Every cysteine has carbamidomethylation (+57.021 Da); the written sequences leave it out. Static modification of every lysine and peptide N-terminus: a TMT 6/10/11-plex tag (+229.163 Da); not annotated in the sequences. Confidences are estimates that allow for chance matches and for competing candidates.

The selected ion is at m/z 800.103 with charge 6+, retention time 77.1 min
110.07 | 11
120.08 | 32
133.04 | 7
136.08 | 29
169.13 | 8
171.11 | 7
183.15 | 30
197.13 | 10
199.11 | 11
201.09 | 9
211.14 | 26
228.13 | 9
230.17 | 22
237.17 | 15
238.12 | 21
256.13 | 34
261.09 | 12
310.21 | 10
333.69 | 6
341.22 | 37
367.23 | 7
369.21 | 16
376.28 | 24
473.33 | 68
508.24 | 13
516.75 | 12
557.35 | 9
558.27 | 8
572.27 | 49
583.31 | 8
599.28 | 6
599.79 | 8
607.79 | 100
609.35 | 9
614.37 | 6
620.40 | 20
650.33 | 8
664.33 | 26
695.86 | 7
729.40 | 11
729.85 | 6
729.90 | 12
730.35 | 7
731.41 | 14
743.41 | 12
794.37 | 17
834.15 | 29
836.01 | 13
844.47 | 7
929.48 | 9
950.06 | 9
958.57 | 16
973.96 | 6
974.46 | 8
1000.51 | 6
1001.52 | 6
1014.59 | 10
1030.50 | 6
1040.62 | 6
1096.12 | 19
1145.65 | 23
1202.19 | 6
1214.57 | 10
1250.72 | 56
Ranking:
  HLEGM(ox)SDQAIMELNLPTGIPIVYELDQNLKPTKPMR: 0.90
Modified residues: oxidation on M5
Molecular formula: C204[13C]12H355N50[15N]3O62S3
Theoretical neutral mass: 4794.5731 Da
Explained intensity: 66%
Cleavages seen: 17 of 35
Protein match: Phosphoglycerate mutase 2 (Pgam2, O70250)
Measured neutral mass: 4794.574 Da
Order taken from the database: L2-E3, M5-D7, L13-I19, L25-D26, Q27-K30, P31-R36
Fragment assignments: 110.07 immonium H, 136.08 immonium Y, 171.11 int GI, 183.15 int LP-CO, 199.11 int PT, 211.14 int LP, 228.13 int LN, 230.17 intact tag, 238.12 int PTG-H2O, 256.13 int PTG, 261.09 int ME, 310.21 int PIV, 333.69 b4++, 341.22 int LNL, 367.23 b1, 369.21 int LPTG, 508.24 b7++, 572.27 b8++, 599.28 b9-NH3++, 607.79 b9++, 609.35 b3, 664.33 b10++, 729.85 b11++, 730.35 b11++ iso1, 794.37 b12++, 834.15 y17+++, 836.01 y10++, 950.06 y12++, 958.57 y6, 1014.59 y13++, 1096.12 y14++, 1145.65 y15++, 1202.19 y16++, 1214.57 b9, 1250.72 y17++

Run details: Sample source (organism): Mus musculus. Recorded for this sample: strain: C57BL/6N; sex: male and female mixed in TMT set. The proteins had been digested by trypsin. Instrument: Orbitrap Exploris 240 (fragmentation by HCD).